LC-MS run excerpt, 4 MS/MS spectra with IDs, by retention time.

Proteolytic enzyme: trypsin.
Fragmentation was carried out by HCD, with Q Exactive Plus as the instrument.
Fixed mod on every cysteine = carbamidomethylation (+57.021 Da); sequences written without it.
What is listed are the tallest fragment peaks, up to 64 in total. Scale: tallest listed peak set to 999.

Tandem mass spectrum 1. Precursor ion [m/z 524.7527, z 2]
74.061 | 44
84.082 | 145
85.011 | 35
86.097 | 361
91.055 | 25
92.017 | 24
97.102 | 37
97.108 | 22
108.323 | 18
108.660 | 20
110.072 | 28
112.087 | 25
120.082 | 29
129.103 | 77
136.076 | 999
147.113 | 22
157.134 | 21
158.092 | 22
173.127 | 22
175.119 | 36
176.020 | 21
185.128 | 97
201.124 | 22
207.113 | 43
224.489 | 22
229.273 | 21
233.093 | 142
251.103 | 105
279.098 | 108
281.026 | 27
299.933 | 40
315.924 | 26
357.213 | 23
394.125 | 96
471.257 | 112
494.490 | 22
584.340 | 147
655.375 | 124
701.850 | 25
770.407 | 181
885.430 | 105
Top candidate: YDDALNATR(+10.01)
Posterior probability: 0.99
Assigned peaks:
mz,ion
74.061,T immonium
86.097,L/I immonium
136.076,Y immonium
185.128,y1
251.103,a2
279.098,b2
357.213,y3
394.125,b3
471.257,y4
584.340,y5
655.375,y6
770.407,y7
885.430,y8

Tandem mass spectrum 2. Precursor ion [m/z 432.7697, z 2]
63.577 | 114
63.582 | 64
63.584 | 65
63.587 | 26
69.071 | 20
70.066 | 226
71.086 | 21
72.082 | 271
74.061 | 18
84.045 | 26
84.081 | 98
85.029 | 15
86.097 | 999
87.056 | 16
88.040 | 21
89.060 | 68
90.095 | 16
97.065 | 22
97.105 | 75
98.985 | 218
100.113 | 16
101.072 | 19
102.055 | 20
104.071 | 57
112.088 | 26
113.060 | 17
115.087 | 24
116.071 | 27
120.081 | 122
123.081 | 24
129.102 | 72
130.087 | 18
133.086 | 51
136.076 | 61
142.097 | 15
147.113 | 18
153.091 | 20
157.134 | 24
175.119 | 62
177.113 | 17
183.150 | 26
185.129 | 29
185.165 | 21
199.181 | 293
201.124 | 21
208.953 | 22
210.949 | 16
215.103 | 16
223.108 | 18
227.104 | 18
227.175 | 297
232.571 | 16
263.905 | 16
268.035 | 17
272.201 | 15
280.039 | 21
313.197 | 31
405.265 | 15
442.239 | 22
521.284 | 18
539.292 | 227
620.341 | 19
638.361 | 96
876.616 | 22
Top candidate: ILVPEGTK(+8.01)
Posterior probability: 0.95
Assigned peaks:
mz,ion
70.066,P immonium
72.082,V immonium
74.061,T immonium
84.045,E-18 immonium
86.097,L/I immonium
102.055,E immonium
199.181,a2
227.104,int(PE)
227.175,b2
313.197,y3
442.239,y4
521.284,y5-18
539.292,y5
638.361,y6

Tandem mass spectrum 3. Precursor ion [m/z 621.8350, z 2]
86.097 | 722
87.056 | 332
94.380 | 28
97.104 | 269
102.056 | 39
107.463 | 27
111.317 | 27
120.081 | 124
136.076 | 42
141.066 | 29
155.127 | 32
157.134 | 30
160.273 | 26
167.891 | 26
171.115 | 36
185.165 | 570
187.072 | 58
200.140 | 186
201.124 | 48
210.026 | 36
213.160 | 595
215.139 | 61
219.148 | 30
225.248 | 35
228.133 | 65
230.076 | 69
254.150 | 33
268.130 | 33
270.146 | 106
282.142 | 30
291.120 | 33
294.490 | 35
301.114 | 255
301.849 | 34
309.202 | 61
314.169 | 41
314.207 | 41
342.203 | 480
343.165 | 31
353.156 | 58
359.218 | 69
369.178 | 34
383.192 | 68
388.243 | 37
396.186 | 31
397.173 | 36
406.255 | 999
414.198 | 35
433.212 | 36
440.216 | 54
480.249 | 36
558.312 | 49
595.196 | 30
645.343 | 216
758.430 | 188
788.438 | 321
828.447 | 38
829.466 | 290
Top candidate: ADNLAISAQGFK(+8.01)
Posterior probability: 0.99
Assigned peaks:
mz,ion
86.097,L/I immonium
87.056,N immonium
120.081,F immonium
155.127,y1
187.072,b2
301.114,b3
314.169,y6-18^2
359.218,y3
396.186,b4-18
397.173,b4-17
414.198,b4
558.312,y5
645.343,y6
758.430,y7
829.466,y8

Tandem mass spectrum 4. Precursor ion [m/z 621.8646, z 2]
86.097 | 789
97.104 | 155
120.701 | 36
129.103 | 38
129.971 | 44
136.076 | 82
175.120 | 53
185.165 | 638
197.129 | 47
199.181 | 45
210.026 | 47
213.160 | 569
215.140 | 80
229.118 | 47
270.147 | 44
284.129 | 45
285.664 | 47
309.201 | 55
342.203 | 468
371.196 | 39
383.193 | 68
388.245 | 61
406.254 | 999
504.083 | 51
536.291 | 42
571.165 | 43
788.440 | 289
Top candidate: IVEIPGEVPPGK(+8.01)
Posterior probability: 0.85
Assigned peaks:
mz,ion
86.097,L/I immonium
185.165,a2
197.129,int(VP)
213.160,b2
229.118,int(VE)
309.201,y3
342.203,b3
383.193,int(PGEV)
388.245,y4-18
406.254,y4
788.440,y8